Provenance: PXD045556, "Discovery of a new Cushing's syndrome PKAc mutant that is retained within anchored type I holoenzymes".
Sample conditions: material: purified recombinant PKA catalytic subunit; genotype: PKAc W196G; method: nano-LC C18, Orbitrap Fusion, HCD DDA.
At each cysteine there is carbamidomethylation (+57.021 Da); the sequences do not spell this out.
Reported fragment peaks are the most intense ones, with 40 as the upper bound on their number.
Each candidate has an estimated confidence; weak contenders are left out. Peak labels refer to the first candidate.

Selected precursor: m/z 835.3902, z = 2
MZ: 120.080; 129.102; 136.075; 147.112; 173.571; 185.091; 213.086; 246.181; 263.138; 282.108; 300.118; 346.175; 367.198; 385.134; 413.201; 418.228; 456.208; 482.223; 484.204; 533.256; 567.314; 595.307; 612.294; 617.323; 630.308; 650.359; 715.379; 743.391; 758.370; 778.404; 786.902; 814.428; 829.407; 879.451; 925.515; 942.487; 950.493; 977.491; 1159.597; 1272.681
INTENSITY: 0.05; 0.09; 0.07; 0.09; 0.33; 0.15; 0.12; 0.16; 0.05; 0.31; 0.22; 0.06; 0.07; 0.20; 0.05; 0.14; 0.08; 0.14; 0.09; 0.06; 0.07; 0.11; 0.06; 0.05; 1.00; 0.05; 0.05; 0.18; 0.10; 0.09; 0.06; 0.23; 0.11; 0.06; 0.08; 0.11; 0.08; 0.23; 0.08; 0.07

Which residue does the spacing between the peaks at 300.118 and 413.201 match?
The observed gap, 113.083, agrees with the residue mass of leucine or isoleucine (L/I), 113.084.

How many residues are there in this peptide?
Residue count: 15.

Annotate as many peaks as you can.
y1 +K = 147.11; y2 +V = 246.18; y4 +GD = 418.23; y5 +D = 533.26; y6 +P = 630.31; y7 +I = 743.39; y8 +A = 814.43; y9 +Y = 977.49; b2 +DP = 213.09; b3 +S = 300.12; b4 +L = 413.20; y1-H2O = 129.10; y6-H2O = 612.29; y11-H3PO4 = 1159.60; y12-H3PO4 = 1272.68; b3-H2O = 282.11; b5-H3PO4 = 482.22; b6-H3PO4 = 595.31; b7-H3PO4 = 758.37; b8-H3PO4 = 829.41; b9-H3PO4 = 942.49; a2 = 185.09; int PDGD = 385.13; int PDGDV = 484.20; Imm-Y = 136.08

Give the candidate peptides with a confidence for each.
DPSLS[+79.9663]LYAIPDGDVK (0.99)

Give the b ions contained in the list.
b2, b3 and b4.

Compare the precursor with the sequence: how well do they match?
The deviation from the calculated m/z of 835.3897 is +0.6 ppm.